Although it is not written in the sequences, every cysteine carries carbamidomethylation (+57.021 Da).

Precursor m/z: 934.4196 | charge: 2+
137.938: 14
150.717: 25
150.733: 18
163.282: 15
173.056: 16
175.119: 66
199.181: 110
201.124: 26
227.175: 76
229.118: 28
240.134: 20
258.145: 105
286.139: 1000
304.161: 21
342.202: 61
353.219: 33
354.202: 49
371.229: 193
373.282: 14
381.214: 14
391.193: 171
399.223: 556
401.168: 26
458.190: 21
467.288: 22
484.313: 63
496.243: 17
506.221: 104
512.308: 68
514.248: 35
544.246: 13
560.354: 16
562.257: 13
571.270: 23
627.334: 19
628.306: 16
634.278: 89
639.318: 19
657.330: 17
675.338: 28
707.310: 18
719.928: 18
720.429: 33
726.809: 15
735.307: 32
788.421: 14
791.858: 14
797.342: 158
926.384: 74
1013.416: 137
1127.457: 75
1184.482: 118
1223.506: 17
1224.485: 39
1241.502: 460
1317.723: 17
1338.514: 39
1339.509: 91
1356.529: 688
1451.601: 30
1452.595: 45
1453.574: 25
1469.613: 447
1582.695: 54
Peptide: GDIIIDGGNSEYQDSER
P(correct): 0.99
Modified residues: none
Calculated mass: 1866.8232 Da
Matched intensity: 90%
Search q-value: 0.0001
Protein: 6-phosphogluconate dehydrogenase, decarboxylating (PSYICH_LOCUS13550, A0A9P0D8A9)
Protein positions: 96-112
Observed mass: 1866.825 Da
Residues the ladder does not order: G1-D2
Labelled peaks:
173.056,b2
175.119,y1
199.181,internal II-CO
201.124,internal DI-CO
227.175,internal II
229.118,internal DI
258.145,a3
286.139,b3
304.161,y2
342.202,internal DII
371.229,a4
381.214,b4-H2O
391.193,y3
399.223,b4
484.313,a5
506.221,y4
512.308,b5
627.334,b6
634.278,y5
735.307,y13 2+
791.858,y14 2+
797.342,y6
926.384,y7
1013.416,y8
1127.457,y9
1184.482,y10
1224.485,y11-NH3
1241.502,y11
1338.514,y12-H2O
1339.509,y12-NH3
1356.529,y12
1451.601,y13-H2O
1452.595,y13-NH3
1469.613,y13
1582.695,y14

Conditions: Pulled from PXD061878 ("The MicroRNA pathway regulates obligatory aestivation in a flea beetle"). The sample comes from Psylliodes chrysocephalus. Experimental condition: material: whole body, adult females (pool of 4). Proteolytic enzyme: trypsin. MS instrument: Q Exactive | fragmentation: HCD.